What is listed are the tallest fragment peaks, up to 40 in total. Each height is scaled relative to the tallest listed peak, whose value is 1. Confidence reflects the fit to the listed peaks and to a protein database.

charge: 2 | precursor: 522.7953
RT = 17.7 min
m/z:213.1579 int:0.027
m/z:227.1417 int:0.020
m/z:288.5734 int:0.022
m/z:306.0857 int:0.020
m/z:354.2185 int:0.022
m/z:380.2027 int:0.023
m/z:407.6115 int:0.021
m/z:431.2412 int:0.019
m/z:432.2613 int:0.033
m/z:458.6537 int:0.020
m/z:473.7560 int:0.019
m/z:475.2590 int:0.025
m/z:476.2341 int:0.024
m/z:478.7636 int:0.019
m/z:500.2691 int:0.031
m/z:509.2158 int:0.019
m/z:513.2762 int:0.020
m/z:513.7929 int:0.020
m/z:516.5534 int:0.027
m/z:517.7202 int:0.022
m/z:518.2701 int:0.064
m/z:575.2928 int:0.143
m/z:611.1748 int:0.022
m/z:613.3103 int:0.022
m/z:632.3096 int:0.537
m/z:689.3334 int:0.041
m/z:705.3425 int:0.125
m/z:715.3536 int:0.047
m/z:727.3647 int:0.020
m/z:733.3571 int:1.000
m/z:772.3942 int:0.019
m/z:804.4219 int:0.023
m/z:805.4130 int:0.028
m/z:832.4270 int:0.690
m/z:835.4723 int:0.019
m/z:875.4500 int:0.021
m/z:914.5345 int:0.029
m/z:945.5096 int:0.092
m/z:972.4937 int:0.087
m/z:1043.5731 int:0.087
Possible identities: {"VLVTGGSQGAR": 0.99}
Calculated monoisotopic mass: 1043.5724 Da | Error: +3.5 ppm | Matched intensity: 74% | Bond coverage: 7 of 10 | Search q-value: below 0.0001 | Source protein: UDP-N-acetylglucosamine--N-acetylmuramyl-(pentapeptide) pyrophosphoryl-undecaprenol N-acetylglucosamine transferase (murG, B8H091) | Position in protein: 186-196 | Neutral mass: 1043.576 Da | Order not shown by the fragments: Q8-R11
Peak labels:
m/z:213.1579 int:0.027 ion:b2
m/z:227.1417 int:0.020 ion:?
m/z:288.5734 int:0.022 ion:?
m/z:306.0857 int:0.020 ion:?
m/z:354.2185 int:0.022 ion:?
m/z:380.2027 int:0.023 ion:?
m/z:407.6115 int:0.021 ion:?
m/z:431.2412 int:0.019 ion:y4
m/z:432.2613 int:0.033 ion:?
m/z:458.6537 int:0.020 ion:?
m/z:473.7560 int:0.019 ion:?
m/z:475.2590 int:0.025 ion:?
m/z:476.2341 int:0.024 ion:?
m/z:478.7636 int:0.019 ion:?
m/z:500.2691 int:0.031 ion:?
m/z:509.2158 int:0.019 ion:?
m/z:513.2762 int:0.020 ion:?
m/z:513.7929 int:0.020 ion:precursor-18^2
m/z:516.5534 int:0.027 ion:?
m/z:517.7202 int:0.022 ion:?
m/z:518.2701 int:0.064 ion:y5
m/z:575.2928 int:0.143 ion:y6
m/z:611.1748 int:0.022 ion:?
m/z:613.3103 int:0.022 ion:?
m/z:632.3096 int:0.537 ion:y7
m/z:689.3334 int:0.041 ion:?
m/z:705.3425 int:0.125 ion:?
m/z:715.3536 int:0.047 ion:y8-18
m/z:727.3647 int:0.020 ion:?
m/z:733.3571 int:1.000 ion:y8
m/z:772.3942 int:0.019 ion:?
m/z:804.4219 int:0.023 ion:?
m/z:805.4130 int:0.028 ion:?
m/z:832.4270 int:0.690 ion:y9
m/z:835.4723 int:0.019 ion:?
m/z:875.4500 int:0.021 ion:?
m/z:914.5345 int:0.029 ion:?
m/z:945.5096 int:0.092 ion:y10
m/z:972.4937 int:0.087 ion:?
m/z:1043.5731 int:0.087 ion:?

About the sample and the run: Sample origin: Caulobacter vibrioides NA1000. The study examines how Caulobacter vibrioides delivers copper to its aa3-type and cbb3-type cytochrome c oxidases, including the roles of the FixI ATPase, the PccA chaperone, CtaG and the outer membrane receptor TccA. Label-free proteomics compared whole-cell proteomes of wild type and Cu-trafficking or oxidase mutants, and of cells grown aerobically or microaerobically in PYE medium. Sample conditions: strain: NA1000; material: whole cells. Proteolysis was carried out with trypsin. What were the spectra measured on? timsTOF Pro.